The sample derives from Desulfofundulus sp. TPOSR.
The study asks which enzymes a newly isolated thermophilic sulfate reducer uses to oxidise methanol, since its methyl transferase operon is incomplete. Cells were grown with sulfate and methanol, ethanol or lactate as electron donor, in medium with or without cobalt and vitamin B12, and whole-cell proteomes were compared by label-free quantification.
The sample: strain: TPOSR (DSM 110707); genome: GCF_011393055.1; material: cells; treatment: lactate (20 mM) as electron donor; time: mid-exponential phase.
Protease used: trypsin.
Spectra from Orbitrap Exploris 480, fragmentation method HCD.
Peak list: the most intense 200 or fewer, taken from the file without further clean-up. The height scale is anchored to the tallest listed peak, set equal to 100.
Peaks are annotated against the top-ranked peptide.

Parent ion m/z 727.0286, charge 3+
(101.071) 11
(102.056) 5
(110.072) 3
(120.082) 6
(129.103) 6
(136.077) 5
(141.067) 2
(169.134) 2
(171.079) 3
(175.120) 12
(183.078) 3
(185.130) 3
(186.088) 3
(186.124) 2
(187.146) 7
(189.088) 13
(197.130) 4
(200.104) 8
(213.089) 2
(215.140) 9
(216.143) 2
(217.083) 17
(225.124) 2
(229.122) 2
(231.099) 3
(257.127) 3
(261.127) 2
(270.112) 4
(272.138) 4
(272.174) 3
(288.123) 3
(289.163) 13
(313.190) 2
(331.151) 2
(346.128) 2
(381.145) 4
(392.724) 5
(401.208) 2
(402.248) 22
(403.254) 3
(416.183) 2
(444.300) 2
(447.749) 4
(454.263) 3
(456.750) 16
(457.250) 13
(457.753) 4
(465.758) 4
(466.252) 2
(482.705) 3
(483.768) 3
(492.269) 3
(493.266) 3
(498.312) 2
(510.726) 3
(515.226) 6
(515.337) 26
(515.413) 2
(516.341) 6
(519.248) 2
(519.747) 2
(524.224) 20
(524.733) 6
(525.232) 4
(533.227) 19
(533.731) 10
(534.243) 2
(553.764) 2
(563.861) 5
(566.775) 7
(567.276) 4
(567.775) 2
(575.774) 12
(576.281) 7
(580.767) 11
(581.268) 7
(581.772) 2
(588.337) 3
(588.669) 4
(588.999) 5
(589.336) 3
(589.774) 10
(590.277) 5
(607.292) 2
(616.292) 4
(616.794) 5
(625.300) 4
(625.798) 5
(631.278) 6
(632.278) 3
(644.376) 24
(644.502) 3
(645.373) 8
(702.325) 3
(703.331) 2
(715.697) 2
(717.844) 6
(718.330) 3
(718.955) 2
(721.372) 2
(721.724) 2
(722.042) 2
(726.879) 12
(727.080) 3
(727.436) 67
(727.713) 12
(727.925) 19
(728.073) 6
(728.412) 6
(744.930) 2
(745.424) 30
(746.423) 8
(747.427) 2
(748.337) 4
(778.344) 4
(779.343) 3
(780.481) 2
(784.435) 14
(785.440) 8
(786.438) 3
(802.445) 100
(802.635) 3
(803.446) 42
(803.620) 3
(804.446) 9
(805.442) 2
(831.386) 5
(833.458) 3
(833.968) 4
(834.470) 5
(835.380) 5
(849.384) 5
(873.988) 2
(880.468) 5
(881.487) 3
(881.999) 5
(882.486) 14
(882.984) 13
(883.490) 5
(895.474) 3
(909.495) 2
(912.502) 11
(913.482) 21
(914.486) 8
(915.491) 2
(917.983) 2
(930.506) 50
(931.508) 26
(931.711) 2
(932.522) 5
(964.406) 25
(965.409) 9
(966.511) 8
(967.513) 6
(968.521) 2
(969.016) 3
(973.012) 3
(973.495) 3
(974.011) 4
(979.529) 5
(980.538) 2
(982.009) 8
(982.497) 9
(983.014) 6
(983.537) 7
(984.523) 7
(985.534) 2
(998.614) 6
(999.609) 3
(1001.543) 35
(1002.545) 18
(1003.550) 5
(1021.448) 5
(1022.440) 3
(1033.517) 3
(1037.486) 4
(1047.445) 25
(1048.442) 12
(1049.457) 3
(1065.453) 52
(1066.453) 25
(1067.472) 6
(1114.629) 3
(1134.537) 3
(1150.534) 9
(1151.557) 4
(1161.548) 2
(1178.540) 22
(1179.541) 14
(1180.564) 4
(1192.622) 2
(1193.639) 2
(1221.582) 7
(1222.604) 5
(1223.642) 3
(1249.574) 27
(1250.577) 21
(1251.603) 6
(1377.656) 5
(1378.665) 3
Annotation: 175.12: y1 +R; 289.16: y2 +N; 402.25: y3 +L; 515.34: y4 +I; 644.38: y5 +E; 745.42: y6 +T; 802.45: y7 +G; 930.51: y8 +Q; 465.76: y8 2+; 1001.54: y9 +A; 1114.63: y10 +L; 982.01: y17 2+; 217.08: b2 +SE; 346.13: b3 +E; 631.28: b5 +ER; 778.34: b6 +F; 964.41: b8 +GE; 482.71: b8 2+; 1065.45: b9 +T; 533.23: b9 2+; 1178.54: b10 +L; 589.77: b10 2+; 1249.57: b11 +A; 272.14: y2-NH3; 498.31: y4-NH3; 784.44: y7-H2O; 392.72: y7-H2O 2+; 912.50: y8-H2O; 913.48: y8-NH3; 456.75: y8-H2O 2+; 983.54: y9-H2O; 984.52: y9-NH3; 492.27: y9-H2O 2+; 973.50: y17-NH3 2+; 1047.45: b9-H2O; 524.22: b9-H2O 2+; 580.77: b10-H2O 2+; 616.29: b11-H2O 2+; 189.09: a2; 1221.58: a11; 185.13: int. LA; 186.09: int. QG; 187.15: int. TL-CO; 197.13: int. TL-H2O; 200.10: int. AQ; 213.09: int. ET-H2O; 215.14: int. TL; 231.10: int. ET; 257.13: int. AQG; 270.11: int. GET-H2O; 288.12: int. GET; 313.19: int. LAQ; 401.21: int. GETL; 416.18: int. QGTE; 101.07: Imm-Q; 102.06: Imm-E; 120.08: Imm-F; 216.14: int. TL isotope; 403.25: y3 isotope; 457.25: y8-H2O 2+ isotope; 457.75: y8-H2O 2+ 2nd isotope; 516.34: y4 isotope; 533.73: b9 2+ isotope; 581.27: b10-H2O 2+ isotope; 581.77: b10-H2O 2+ 2nd isotope; 590.28: b10 2+ isotope; 616.79: b11-H2O 2+ isotope; 632.28: b5 isotope; 746.42: y6 isotope; 747.43: y6 2nd isotope; 779.34: b6 isotope; 785.44: y7-H2O isotope; 786.44: y7-H2O 2nd isotope; 803.45: y7 isotope; 804.45: y7 2nd isotope; 914.49: y8-NH3 isotope; 915.49: y8-NH3 2nd isotope; 931.51: y8 isotope; 965.41: b8 isotope; 985.53: y9-NH3 isotope; 1002.55: y9 isotope; 1003.55: y9 2nd isotope; 1048.44: b9-H2O isotope; 1066.45: b9 isotope; 1179.54: b10 isotope; 1250.58: b11 isotope
Sequence: SEEERFGETLAQGTEILNR
Estimated probability: 0.99
Molecular formula: C91H147N27O35 | Mass error: +4.0 ppm | Backbone bonds with an ion: 15 of 18 | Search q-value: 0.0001